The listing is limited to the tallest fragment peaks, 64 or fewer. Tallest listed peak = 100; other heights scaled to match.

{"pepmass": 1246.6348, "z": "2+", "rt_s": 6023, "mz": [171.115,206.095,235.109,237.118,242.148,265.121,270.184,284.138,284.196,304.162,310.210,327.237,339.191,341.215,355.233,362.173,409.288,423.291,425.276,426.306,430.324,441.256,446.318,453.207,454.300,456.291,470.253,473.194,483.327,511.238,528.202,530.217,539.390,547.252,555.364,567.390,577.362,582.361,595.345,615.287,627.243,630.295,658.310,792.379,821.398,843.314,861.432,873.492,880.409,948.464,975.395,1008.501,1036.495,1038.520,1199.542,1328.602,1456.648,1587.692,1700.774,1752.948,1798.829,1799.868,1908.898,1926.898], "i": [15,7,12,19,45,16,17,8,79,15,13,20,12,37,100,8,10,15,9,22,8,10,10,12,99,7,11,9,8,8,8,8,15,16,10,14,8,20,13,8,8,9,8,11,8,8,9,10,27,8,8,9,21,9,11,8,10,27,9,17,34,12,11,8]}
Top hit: GIIAVLQPIMQEYGVSFVNEER
Probability correct: 0.99
Calculated mass: 2491.2781 Da; Cleavages seen: 14 of 21; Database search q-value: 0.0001; Taxon: Rattus norvegicus; Order not shown by the fragments: G1-I2, Q7-P8, G14-V15, S16-V18, N19-E20, E21-R22
Ions assigned: 171.115 (b2) | 242.148 (int LQ) | 284.196 (b3) | 304.162 (y2) | 327.237 (a4) | 341.215 (int VLQ) | 355.233 (b4) | 426.306 (a5) | 454.300 (b5) | 530.217 (y4-NH3) | 539.390 (a6) | 547.252 (y4) | 567.390 (b6) | 880.409 (y7) | 1036.495 (y9) | 1199.542 (y10) | 1328.602 (y11) | 1456.648 (y12) | 1587.692 (y13) | 1700.774 (y14) | 1908.898 (y16-NH3)

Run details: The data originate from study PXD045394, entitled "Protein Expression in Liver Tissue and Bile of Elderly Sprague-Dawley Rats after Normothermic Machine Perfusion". Organism(s): Rattus norvegicus. Sample conditions: strain: Sprague-Dawley; material: liver tissue. Proteins were cut into peptides with trypsin. Mass spectrometer used: impact II.